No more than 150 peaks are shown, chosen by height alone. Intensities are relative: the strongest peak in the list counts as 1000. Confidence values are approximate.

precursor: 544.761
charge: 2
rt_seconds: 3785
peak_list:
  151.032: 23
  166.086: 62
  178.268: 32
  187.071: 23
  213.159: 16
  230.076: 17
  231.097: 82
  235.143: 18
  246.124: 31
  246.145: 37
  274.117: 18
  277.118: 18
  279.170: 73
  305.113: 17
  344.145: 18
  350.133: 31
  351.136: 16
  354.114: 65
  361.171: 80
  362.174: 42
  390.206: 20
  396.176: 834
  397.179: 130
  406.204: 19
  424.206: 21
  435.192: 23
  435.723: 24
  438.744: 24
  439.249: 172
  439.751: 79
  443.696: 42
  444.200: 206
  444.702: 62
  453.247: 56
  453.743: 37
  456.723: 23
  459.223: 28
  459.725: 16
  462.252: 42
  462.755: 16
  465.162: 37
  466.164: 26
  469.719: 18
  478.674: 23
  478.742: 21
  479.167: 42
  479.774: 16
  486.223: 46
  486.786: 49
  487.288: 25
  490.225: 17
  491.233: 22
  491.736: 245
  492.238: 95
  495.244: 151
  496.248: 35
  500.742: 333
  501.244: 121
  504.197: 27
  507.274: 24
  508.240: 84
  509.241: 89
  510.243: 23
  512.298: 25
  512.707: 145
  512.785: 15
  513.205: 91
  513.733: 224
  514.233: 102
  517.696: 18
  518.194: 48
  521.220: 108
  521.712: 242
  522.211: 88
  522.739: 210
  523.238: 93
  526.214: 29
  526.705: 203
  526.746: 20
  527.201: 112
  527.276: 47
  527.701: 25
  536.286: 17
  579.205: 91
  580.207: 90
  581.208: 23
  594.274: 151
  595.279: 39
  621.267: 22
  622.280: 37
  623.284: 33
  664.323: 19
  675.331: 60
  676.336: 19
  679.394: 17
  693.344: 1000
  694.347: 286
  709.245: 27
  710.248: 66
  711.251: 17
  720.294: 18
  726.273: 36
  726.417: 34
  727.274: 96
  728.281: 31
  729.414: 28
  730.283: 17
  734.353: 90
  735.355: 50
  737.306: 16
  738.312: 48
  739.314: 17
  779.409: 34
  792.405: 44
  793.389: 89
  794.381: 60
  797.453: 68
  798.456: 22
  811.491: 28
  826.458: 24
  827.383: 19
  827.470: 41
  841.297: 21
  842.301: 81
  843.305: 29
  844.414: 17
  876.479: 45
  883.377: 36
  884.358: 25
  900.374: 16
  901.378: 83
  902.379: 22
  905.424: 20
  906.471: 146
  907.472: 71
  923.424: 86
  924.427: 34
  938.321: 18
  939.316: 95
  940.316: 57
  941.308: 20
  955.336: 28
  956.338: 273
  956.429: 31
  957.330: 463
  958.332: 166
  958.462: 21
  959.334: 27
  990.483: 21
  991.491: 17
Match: TYTEVVTEF
Confidence in the match: near certain
Chemical formula: C50H73N9O18
Calculated mass: 1087.5074 Da
Explained intensity: 26%
Cleavages seen: 3 of 8
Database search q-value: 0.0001
Source protein: Adipocyte enhancer-binding protein 1 (AEBP1, Q8IUX7)
Residues: 1085-1093
Neutral mass: 1087.507 Da
Peak identities: {"166.086": "y1", "396.176": "y3", "495.244": "y4", "594.274": "b5", "693.344": "b6", "277.118": "y2-H2O", "675.331": "b6-H2O", "905.424": "b8-H2O", "397.179": "y3 isotope", "496.248": "y4 isotope", "595.279": "b5 isotope", "676.336": "b6-H2O isotope", "694.347": "b6 isotope"}
Another precursor seems to contribute: DAYDNFDNI, 2+, precursor 543.72. Ions: b2 187.071, y2 246.145, b3 350.133, y3 361.171, b4 465.162, y4 508.240, b5 579.205, y5 622.280, b6 726.273, y6 737.306, b7 841.297, y7 900.374, b8 955.336

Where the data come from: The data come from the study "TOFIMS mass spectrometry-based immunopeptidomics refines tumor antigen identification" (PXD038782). The sample was sourced from Homo sapiens. Was there a digestion step? No, the peptides were measured without protease treatment. The method of fragmentation was CID.